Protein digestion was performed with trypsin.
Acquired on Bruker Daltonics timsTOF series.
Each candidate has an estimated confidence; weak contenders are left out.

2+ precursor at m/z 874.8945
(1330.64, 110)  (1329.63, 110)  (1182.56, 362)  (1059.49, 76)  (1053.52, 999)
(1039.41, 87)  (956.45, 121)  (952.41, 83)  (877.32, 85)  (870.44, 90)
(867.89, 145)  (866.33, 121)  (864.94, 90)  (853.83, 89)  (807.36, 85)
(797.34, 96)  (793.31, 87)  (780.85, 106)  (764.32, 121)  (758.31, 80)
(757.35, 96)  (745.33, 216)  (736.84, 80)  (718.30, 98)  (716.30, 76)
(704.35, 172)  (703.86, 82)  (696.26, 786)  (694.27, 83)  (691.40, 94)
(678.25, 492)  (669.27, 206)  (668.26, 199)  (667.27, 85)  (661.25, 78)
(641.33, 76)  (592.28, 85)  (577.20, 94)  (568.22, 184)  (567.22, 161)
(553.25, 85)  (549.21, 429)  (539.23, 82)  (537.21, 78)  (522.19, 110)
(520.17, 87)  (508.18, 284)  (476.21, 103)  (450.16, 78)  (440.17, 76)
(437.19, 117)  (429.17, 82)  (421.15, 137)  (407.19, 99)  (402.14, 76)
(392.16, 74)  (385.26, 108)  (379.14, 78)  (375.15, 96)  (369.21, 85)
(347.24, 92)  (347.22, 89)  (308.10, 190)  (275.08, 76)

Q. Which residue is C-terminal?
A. Residue: lysine (K).

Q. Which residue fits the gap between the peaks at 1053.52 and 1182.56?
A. Measured gap 129.04 versus residue mass 129.04: a match to glutamate (E).

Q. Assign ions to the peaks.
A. 347.22 (y3), 641.33 (y5), 1053.52 (y9), 1182.56 (y10), 1329.63 (y11), 745.33 (y12++), 780.85 (y13++), 567.22 (b5), 696.26 (b6), 793.31 (b7), 402.14 (b4-H2O), 549.21 (b5-H2O), 678.25 (b6-H2O), 539.23 (a5), 668.26 (a6), 308.10 (int(C(cam)F)), 379.14 (int(AC(cam)F)), 508.18 (int(AC(cam)FE)), 1330.64 (y11 isotope)

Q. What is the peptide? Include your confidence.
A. TSAC(cam)FEPSLDYMVTK, 0.99

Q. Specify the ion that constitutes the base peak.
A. Peak at m/z 1053.52, assigned y9: the last 9 residues (PSLDYMVTK), charge 1+.